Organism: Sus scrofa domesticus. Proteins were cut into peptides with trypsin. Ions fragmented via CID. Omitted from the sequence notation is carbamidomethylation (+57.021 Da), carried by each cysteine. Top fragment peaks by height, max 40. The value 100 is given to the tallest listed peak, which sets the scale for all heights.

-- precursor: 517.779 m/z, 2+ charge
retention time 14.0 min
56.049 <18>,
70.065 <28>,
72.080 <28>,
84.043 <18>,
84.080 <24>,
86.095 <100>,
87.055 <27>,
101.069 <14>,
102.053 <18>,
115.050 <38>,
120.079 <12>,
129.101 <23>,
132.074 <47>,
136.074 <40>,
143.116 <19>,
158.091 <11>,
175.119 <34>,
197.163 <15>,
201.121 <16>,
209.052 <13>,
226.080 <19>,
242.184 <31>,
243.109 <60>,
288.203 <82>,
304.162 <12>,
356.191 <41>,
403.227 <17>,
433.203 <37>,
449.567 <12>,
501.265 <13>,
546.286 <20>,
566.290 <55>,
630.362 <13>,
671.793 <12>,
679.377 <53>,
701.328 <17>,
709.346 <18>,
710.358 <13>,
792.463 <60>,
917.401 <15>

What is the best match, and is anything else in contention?
NQLLYDIR [99%]

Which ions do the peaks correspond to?
Imm-Q-NH3 = 84.043, Imm-L/I = 86.095, a1 = 87.055, Imm-Y = 136.074, y1-NH3 = 158.091, y1 = 175.119, b2-NH3 = 226.080, b2 = 243.109, y2 = 288.203, b3 = 356.191, y3 = 403.227, y4 = 566.290, y5 = 679.377, y6 = 792.463

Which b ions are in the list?
b2 and b3.

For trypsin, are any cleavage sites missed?
Count: 0.

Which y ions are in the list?
y1, y2, y3, y4, y5 and y6.